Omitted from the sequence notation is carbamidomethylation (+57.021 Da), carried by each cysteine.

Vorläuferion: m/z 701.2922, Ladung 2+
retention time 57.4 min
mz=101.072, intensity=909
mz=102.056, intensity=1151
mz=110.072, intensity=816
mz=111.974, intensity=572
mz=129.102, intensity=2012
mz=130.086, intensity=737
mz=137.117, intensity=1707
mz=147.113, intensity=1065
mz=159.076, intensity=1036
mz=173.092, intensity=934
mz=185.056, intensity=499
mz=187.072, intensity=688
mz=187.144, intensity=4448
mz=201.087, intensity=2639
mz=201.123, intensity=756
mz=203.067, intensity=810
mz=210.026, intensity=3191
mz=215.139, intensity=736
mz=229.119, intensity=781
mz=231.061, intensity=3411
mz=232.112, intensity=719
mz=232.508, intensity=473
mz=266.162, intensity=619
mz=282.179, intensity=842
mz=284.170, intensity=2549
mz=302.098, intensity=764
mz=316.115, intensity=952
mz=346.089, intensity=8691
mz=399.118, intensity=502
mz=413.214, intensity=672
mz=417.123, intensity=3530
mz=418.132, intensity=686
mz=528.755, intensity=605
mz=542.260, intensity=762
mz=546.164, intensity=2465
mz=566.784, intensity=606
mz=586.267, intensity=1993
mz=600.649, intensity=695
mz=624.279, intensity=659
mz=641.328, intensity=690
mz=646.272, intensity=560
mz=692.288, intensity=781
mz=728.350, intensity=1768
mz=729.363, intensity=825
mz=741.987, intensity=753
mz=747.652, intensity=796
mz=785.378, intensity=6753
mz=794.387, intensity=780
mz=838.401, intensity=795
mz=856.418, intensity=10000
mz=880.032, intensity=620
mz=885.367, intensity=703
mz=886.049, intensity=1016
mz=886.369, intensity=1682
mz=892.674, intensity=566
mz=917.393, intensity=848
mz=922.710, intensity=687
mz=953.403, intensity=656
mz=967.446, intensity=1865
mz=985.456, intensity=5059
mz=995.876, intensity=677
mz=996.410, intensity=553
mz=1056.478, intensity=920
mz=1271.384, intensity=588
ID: DDDAEAGSVEEHK - 0.99
Mods: none
Formula: C55H84N16O27
Calculated monoisotopic mass: 1400.5692 Da
Explained intensity: 71%
Bond coverage: 11 of 12
Neutral mass: 1400.570 Da
Residues the ladder does not order: none
Ion assignments: 147.113 y1 | 284.170 y2 | 413.214 y3 | 542.260 y4 | 641.328 y5 | 728.350 y6 | 785.378 y7 | 856.418 y8 | 985.456 y9 | 1056.478 y10 | 528.755 y10++ | 586.267 y11++ | 231.061 b2 | 346.089 b3 | 417.123 b4 | 546.164 b5 | 129.102 y1-H2O | 130.086 y1-NH3 | 266.162 y2-H2O | 838.401 y8-H2O | 967.446 y9-H2O | 399.118 b4-H2O | 203.067 a2 | 692.288 p-H2O++ | 159.076 int. DA-CO | 173.092 int. AE-CO | 187.072 int. DA | 201.087 int. AE | 201.123 int. VE-CO | 229.119 int. VE | 302.098 int. DDA | 316.115 int. DAE | 102.056 imm(E) | 110.072 imm(H)

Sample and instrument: The sample comes from Homo sapiens. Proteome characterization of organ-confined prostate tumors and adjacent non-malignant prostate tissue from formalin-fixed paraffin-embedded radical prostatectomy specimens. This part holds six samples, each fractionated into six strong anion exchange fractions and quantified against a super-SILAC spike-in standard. Sample details: material: prostate tissue, FFPE radical prostatectomy; extract: whole cell protein extract, FASP digest; method: super-SILAC spike-in, SAX fractionation, Q Exactive. The peptides come from proteins digested with trypsin. Method used for fragmentation: HCD.